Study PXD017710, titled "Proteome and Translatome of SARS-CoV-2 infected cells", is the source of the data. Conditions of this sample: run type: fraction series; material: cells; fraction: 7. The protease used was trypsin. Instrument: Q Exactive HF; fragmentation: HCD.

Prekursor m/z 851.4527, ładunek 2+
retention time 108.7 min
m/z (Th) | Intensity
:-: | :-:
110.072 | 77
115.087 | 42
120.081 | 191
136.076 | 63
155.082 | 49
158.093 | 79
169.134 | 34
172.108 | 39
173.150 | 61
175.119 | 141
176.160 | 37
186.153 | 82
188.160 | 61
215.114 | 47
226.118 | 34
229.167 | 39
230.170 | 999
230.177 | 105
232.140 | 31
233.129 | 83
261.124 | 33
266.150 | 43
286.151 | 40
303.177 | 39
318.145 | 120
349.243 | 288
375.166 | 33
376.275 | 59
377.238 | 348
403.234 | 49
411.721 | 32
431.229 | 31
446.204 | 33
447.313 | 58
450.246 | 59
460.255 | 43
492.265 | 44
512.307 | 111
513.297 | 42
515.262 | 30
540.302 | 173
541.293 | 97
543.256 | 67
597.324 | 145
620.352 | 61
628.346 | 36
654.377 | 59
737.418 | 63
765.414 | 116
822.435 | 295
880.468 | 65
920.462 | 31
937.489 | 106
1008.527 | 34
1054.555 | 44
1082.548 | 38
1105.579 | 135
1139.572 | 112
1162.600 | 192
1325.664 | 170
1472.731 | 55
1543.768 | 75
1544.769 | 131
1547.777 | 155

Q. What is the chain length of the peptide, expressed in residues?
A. It contains 14 residues.

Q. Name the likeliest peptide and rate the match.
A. [TMT6plex]-FYGPAGPYGIFAGR
Estimated confidence: almost certain
Next best: none close

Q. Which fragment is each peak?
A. 120.081 = immonium F, 136.076 = immonium Y, 155.082 = int GP, 158.093 = y1-NH3, 175.119 = y1, 215.114 = y2-NH3, 226.118 = int GPA, 230.170 = tag ion, 232.140 = y2, 233.129 = int PY-CO, 261.124 = int PY, 286.151 = y3-NH3, 303.177 = y3, 318.145 = int YGP, 349.243 = a1, 375.166 = int GPYG, 377.238 = b1, 431.229 = int PYGI, 450.246 = y4, 512.307 = a2, 540.302 = b2, 543.256 = int PAGPYG, 597.324 = b3, 620.352 = y6, 737.418 = a5, 765.414 = b5, 822.435 = b6, 880.468 = y8, 920.462 = y9-NH3, 937.489 = y9, 1008.527 = y10, 1054.555 = a8, 1082.548 = b8, 1105.579 = y11, 1139.572 = b9, 1162.600 = y12, 1325.664 = y13